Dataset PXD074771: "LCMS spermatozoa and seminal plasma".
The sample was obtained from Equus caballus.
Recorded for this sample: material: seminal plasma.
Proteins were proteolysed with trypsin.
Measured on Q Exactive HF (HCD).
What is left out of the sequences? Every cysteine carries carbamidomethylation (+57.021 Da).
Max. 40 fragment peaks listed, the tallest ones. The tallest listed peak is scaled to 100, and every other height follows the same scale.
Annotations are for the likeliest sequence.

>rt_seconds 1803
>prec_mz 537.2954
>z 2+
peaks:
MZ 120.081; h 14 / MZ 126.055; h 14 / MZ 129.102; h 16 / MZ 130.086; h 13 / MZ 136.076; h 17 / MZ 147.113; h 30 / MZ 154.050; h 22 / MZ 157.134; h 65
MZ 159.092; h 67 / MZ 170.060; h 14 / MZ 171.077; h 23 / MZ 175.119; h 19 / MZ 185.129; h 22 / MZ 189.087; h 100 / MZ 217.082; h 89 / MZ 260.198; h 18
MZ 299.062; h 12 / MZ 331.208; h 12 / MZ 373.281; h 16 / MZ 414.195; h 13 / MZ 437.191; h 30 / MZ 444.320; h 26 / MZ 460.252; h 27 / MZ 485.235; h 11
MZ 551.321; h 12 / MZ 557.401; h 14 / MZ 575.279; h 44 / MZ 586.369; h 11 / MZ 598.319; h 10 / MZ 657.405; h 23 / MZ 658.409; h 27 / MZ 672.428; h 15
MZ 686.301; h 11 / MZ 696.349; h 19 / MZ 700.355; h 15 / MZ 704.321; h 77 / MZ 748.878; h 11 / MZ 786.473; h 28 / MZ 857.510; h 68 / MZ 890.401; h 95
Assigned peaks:
147.113,y(1) +K
260.198,y(2) +L
373.281,y(3) +L
444.320,y(4) +A
557.401,y(5) +I
672.428,y(6) +D
786.473,y(7) +N
857.510,y(8) +A
217.082,b(2) +SE
129.102,y(1)-H2O
130.086,y(1)-NH3
189.087,a(2)
Top hit: SEANDIALLK, confident
Theoretical neutral mass: 1072.5764 Da
Bond coverage: 8 of 9
Protein's organism: Equus caballus
Neutral mass: 1072.576 Da
Order not fixed by the main ion series: S1-E2